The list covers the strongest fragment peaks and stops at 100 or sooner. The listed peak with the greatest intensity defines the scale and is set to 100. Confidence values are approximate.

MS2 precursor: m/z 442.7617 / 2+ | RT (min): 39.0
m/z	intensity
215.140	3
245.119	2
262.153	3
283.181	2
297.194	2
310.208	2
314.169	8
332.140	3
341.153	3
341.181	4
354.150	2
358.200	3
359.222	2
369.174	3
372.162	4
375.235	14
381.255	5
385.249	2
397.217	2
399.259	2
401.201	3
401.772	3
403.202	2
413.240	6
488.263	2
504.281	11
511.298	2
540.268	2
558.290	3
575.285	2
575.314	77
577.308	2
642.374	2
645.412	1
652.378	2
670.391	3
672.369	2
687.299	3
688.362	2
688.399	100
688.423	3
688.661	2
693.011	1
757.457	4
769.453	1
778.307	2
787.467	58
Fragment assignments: 262.153 (y2 +SR) | 375.235 (y3 +I) | 504.281 (y4 +E) | 575.314 (y5 +A) | 688.399 (y6 +I) | 787.467 (y7 +V) | 310.208 (b3 +PVI) | 381.255 (b4 +A) | 558.290 (y5-NH3) | 670.391 (y6-H2O) | 769.453 (y7-H2O) | 314.169 (int(IAE)) | 401.201 (int(AEIS)) | 413.240 (int(VIAE))
Sequence: PVIAEISR
Confidence in the match: very high, 99%
Molecular formula: C39H69N11O12 | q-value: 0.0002 | Protein: Small ribosomal subunit protein uS8 (rpsH, B8H4E8) | Location: 72-79 | Organism: Caulobacter vibrioides | Termini: one end was not made by the enzyme | Residues the ladder does not order: S7-R8

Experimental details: Taxonomy: Caulobacter vibrioides NA1000. Experimental condition: strain: NA1000; material: whole cells. enzyme=trypsin. Analysis was carried out on timsTOF Pro.